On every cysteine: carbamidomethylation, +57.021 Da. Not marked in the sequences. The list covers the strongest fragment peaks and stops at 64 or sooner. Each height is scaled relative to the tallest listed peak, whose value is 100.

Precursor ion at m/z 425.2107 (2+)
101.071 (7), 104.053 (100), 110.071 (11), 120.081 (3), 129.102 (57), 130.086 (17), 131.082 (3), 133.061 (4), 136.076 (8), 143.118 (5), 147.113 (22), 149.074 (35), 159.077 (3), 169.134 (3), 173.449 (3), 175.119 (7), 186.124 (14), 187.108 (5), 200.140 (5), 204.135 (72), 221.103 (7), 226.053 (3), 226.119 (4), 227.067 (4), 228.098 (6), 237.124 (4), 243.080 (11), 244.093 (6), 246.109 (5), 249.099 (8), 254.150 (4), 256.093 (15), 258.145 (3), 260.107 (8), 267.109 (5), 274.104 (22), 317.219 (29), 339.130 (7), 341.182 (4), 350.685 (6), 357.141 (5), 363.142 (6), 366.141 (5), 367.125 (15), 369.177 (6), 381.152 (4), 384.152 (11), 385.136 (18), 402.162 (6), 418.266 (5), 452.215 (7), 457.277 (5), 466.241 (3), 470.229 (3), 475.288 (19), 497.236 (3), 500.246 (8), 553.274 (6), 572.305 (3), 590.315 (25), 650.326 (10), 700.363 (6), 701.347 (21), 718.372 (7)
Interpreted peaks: 147.113 (y1 +K), 204.135 (y2 +G), 317.219 (y3 +I), 418.266 (y4 +T), 475.288 (y5 +G), 590.315 (y6 +D), 718.372 (y7 +Q), 260.107 (b2 +MQ), 129.102 (y1-H2O), 130.086 (y1-NH3), 186.124 (y2-H2O), 187.108 (y2-NH3), 457.277 (y5-H2O), 572.305 (y6-H2O), 700.363 (y7-H2O), 701.347 (y7-NH3), 350.685 (y7-H2O^2), 243.080 (b2-NH3), 131.082 (int GT-CO), 159.077 (int GT), 244.093 (int QD), 256.093 (int DGT-H2O), 274.104 (int DGT), 402.162 (int QDGT), 101.071 (Imm-Q), 104.053 (Imm-M)
Best candidate: MQDGTIGK
Match probability: 99%
Runners-up: nothing close
Modified residues: none; Chemical formula: C34H60N10O13S; Share of listed intensity explained: 66%; Backbone bonds with an ion: 7 of 7; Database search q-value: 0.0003; Protein: Thymidylate synthase (thyA, Q8RGP6); Protein positions: 100-107; Order not fixed by the main ion series: none
Looks chimeric with: EHNIKPSYQR, charge 3, m/z 424.56; its peaks: 175.119 (y1), 267.109 (b2), 381.152 (b3), 466.241 (y3), 553.274 (y4), 650.326 (y5)

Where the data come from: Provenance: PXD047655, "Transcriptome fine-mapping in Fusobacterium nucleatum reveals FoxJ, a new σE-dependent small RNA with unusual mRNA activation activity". The sample under study is from Fusobacterium nucleatum subsp. nucleatum ATCC 23726. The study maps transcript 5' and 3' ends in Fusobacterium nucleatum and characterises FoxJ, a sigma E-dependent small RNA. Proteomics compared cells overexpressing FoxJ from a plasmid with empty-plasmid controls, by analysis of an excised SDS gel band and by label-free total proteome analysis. The sample: strain: ATCC 23726; material: cells; genome: NZ_CP028109.1. The enzyme used for digestion was trypsin. MS instrument: Orbitrap Fusion | fragmentation: HCD.